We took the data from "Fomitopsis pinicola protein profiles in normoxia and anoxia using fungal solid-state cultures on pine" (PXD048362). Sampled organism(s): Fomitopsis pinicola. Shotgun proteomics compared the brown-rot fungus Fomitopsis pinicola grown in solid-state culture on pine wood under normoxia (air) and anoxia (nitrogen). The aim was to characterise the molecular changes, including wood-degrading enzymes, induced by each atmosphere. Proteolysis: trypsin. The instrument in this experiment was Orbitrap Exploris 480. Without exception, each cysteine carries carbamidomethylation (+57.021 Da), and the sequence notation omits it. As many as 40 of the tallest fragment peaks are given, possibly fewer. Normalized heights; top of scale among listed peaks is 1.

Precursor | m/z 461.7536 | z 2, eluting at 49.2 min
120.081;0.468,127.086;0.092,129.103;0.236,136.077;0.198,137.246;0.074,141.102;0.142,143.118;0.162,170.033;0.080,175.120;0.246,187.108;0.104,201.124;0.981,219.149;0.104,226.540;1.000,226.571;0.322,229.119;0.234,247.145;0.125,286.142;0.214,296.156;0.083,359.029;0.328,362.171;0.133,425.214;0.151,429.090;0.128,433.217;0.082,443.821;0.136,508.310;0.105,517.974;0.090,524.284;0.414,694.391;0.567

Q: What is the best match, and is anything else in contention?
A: DLGIVYSR
Assignment confidence: 99%
Also possible: -

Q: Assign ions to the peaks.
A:
- imm. Y, 136.077
- y1+, 175.120
- a2+, 201.124
- b2+, 229.119
- b3+, 286.142
- y3+, 425.214
- y4+, 524.284
- y6+, 694.391

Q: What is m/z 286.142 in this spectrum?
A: Ion b3+ is the peak at m/z 286.142: the first 3 residues (DLG), charge 1+.

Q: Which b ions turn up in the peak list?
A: b2 and b3.

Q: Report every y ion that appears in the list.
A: y1, y3, y4 and y6.

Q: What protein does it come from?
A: Sin3 associated polypeptide p18 (DAEQUDRAFT_668045, A0A165R4L4, Daedalea quercina), residues 101 to 108; it is shared, with other genes numbering 1.